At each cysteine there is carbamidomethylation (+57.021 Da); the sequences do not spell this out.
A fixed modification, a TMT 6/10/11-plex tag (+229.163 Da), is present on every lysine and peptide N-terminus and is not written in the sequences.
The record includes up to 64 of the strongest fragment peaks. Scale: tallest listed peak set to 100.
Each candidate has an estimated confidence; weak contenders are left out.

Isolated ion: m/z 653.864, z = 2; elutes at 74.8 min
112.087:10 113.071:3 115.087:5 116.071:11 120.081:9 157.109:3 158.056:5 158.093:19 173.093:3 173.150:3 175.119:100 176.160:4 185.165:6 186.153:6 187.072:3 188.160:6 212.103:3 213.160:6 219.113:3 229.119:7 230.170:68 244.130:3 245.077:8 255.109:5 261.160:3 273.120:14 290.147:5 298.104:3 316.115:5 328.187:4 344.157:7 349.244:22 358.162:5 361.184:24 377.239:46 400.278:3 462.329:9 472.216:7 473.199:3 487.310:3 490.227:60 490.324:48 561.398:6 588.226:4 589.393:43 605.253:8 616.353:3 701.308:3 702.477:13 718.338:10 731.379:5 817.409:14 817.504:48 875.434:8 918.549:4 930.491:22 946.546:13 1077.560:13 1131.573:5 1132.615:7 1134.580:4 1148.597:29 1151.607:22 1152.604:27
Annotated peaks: y(1) at 175.119 | cleaved tag at 230.170 | y(4) at 490.227 | b(5) at 817.504 | b(2) at 490.324 | b(1) at 377.239 | b(3) at 589.393 | y(3) at 361.184 | y(8) at 930.491 | a(1) at 349.244 | y(1)-NH3 at 158.093 | y(2)-NH3 at 273.120 | y(7) at 817.409 | b(4) at 702.477 | b(6) at 946.546 | y(6) at 718.338 | immonium R-NH3 at 112.087 | immonium F at 120.081 | a(2) at 462.329 | int. DE at 245.077 | y(5) at 605.253 | y(3)-NH3 at 344.157 | b(8) at 1132.615 | int. LD at 229.119 | y(4)-H2O at 472.216 | int. LV at 213.160 | a(3) at 561.398 | int. LV-CO at 185.165 | int. LDE at 358.162 | int. DEA at 316.115 | y(2) at 290.147 | a(6) at 918.549 | int. VLD at 328.187 | y(5)-NH3 at 588.226 | int. AD at 187.072 | y(1)-H2O at 157.109 | int. DEA-H2O at 298.104 | y(4)-NH3 at 473.199 | y(6)-NH3 at 701.308
Suggested sequence: FLVLDEADR
Posterior probability: 85%
Competing matches: FLVIDEADR 15%
Mods: only the fixed ones
Formula: C56[13C]4H96N13[15N]O18
Theoretical neutral mass: 1305.7132 Da
Matched intensity: 79%
Cleavages seen: 8 of 8

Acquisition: The sample originates from Drosophila melanogaster. The sample: extract: iPOND streptavidin pull-down of EdU-labelled nascent chromatin; multiplexed conditions: EdU pulse and thymidine chase replicates. The protease here was trypsin. Fragmentation was done with HCD.